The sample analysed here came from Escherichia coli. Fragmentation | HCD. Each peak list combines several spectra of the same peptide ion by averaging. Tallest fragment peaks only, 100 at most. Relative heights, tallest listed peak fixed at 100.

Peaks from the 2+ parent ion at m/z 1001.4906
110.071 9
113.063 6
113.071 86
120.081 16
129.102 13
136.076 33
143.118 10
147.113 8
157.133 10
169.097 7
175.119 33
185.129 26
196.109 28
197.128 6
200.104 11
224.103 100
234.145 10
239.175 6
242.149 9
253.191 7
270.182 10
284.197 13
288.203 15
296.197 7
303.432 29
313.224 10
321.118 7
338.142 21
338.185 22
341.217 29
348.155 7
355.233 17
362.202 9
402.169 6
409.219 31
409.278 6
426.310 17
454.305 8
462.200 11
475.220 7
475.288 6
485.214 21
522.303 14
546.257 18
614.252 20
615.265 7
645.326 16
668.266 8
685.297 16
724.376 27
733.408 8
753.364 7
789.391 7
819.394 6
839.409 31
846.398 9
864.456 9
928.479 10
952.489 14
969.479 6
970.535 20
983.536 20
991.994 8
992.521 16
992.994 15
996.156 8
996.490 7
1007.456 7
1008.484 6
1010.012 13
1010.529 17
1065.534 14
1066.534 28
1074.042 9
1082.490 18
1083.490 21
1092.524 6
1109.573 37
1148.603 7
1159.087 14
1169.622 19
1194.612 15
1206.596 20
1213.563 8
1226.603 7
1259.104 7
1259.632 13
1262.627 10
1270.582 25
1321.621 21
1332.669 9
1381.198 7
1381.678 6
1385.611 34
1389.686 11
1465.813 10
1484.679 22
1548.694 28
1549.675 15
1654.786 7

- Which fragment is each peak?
  175.119 = y1, 338.185 = y2, 409.219 = y3, 522.303 = y4, 724.376 = y5, 839.409 = y6, 952.489 = y7, 1066.534 = y8, 1270.582 = y10, 1385.611 = y11, 1548.694 = y12, 185.129 = b2, 284.197 = b3, 341.217 = b4, 454.305 = b5, 157.133 = a2, 313.224 = a4, 426.310 = a5, 992.994 = prec-NH3++, 270.182 = int VGL, 136.076 = imm Y, 1549.675 = y12 13C

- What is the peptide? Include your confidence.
  1. LAVGLYDG(ox)MNLDW(ox)LAYR, probability 0.99

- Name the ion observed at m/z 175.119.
  m/z: 175.119 | Ion: y1 | Description: the last residue (R), charge 1+

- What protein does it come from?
  Tryptophanase (tnaA, P0A853), residues 318 to 334.

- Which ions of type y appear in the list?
  y1, y2, y3, y4, y5, y6, y7, y8, y10, y11 and y12.